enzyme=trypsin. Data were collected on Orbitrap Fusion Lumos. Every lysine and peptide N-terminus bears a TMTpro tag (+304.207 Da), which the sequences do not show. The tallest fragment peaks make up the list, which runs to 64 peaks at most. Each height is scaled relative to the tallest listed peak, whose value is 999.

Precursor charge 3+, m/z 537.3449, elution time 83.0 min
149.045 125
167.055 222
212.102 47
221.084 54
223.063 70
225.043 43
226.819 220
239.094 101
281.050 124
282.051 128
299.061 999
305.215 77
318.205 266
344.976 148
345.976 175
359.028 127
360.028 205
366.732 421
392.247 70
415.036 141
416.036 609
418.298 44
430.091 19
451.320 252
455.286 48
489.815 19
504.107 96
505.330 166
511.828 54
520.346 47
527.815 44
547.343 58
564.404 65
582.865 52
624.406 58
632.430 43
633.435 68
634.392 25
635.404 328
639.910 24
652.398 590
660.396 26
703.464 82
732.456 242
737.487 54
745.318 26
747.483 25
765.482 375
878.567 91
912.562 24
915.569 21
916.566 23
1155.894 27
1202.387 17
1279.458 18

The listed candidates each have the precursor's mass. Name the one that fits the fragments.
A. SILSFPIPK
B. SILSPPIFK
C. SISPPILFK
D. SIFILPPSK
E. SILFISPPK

D - SIFILPPSK. Matched b and y ions per candidate: 3 for A, 3 for B, 3 for C, 10 for D and 7 for E.

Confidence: secure, 99%
Annotated peaks: {"305.215": "cleaved tag", "318.205": "y3++", "366.732": "y4++", "392.247": "b1+", "451.320": "y1+", "505.330": "b2+", "520.346": "y2-H2O+", "624.406": "a3+", "634.392": "b3-H2O+", "635.404": "y3+", "652.398": "b3+", "732.456": "y4+", "737.487": "a4+", "765.482": "b4+", "878.567": "b5+"}